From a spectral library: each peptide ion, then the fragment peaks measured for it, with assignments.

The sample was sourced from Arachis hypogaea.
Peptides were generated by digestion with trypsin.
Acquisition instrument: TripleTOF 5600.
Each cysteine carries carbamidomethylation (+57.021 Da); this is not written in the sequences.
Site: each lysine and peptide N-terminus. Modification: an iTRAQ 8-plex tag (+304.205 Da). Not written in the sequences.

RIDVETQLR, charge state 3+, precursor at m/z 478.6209
  110.071; 202
  112.086; 123
  130.099; 56
  136.074; 121
  138.035; 70
  141.094; 87
  143.101; 104
  145.103; 141
  147.111; 68
  156.111; 59
  158.089; 206
  159.102; 121
  163.107; 68
  167.083; 58
  175.117; 444 y1
  187.105; 92
  201.181; 262
  203.182; 101
  205.190; 72
  212.105; 54
  219.192; 120
  221.192; 58
  229.119; 113
  230.113; 121
  231.158; 152 b1^2
  271.178; 129 y2-NH3
  288.196; 54
  288.210; 61
  304.225; 123
  305.204; 232
  305.210; 111
  321.210; 85
  322.236; 85
  323.225; 76
  404.279; 49
  416.264; 85 y3
  419.293; 63
  442.272; 49
  444.284; 549
  451.315; 149
  483.269; 50
  517.297; 106
  517.320; 228
  518.314; 124
  545.325; 48
  617.440; 153
  628.334; 79 y5-H2O
  646.361; 364 y5
  672.398; 256 b3-NH3
  672.420; 79
  689.426; 828 b3
  745.408; 167 y6
  745.437; 281
  788.486; 98 b4
  860.465; 157
  917.513; 67
  917.545; 179 b5
  974.578; 64
  1000.567; 120 b6-H2O
  1018.591; 126 b6
  1146.661; 55 b7
  1272.715; 54
  1289.755; 61
  1433.834; 999 precursor
Confidence in the match: confident